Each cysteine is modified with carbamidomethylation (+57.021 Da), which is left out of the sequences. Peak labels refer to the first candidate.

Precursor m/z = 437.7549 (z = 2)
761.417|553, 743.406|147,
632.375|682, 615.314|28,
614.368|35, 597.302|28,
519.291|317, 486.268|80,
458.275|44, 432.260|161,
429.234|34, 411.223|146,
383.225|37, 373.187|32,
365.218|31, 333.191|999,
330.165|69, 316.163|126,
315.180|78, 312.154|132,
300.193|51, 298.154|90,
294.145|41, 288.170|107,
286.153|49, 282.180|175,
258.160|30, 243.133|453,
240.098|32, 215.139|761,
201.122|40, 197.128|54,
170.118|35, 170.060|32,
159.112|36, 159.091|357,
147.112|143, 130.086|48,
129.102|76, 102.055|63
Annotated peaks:
147.112 → y1+
333.191 → y2+
432.260 → y3+
519.291 → y4+
632.375 → y5+
761.417 → y6+
243.133 → b2+
129.102 → y1-H2O+
130.086 → y1-NH3+
315.180 → y2-H2O+
316.163 → y2-NH3+
614.368 → y5-H2O+
743.406 → y6-H2O+
215.139 → a2+
201.122 → int LS
258.160 → int VW-CO
282.180 → int LSV-H2O
286.153 → int VW
300.193 → int LSV
312.154 → int ELS-H2O
330.165 → int ELS
373.187 → int SVW
429.234 → int ELSV
486.268 → int LSVW
102.055 → E immonium
159.091 → W immonium
Candidate: IELSVWK
Estimated confidence: 99%
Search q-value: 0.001
Precursor neutral mass: 873.495 Da

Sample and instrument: Recorded for this sample: material: cells. Enzymatic digestion was performed using trypsin. Spectra were acquired on Orbitrap Fusion Lumos.